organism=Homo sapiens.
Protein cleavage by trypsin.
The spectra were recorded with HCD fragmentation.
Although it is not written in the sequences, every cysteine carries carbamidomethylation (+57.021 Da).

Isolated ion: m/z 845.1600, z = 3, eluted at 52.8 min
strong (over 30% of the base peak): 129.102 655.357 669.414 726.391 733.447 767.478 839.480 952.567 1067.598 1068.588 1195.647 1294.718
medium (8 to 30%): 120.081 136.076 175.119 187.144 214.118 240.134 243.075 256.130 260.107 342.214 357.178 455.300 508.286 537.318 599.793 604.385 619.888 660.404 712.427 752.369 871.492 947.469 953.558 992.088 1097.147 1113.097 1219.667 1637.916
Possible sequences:
* KGGVLAQIKSQKVQDILAFYLGR at M+1 - 0.90
Formula: C116H194N32O31
Theoretical neutral mass: 2531.4588 Da
Intensity explained: 68%
Bonds covered: 13 of 22
Order taken from the database: K1-V4, A6-I8, S10-K12, Y20-G22
Annotation: 120.081 (imm. F), 136.076 (imm. Y), 175.119 (y1), 214.118 (int GGV), 342.214 (b4), 357.178 (int QDI), 455.300 (b5), 508.286 (y4), 619.888 (b12(2+)), 655.357 (y5), 660.404 (b13-H2O(2+)), 669.414 (b13(2+)), 726.391 (y6), 733.447 (b14(2+)), 767.478 (b8), 839.480 (y7), 952.567 (y8), 1067.598 (y9), 1195.647 (y10), 1294.718 (y11), 1637.916 (y14)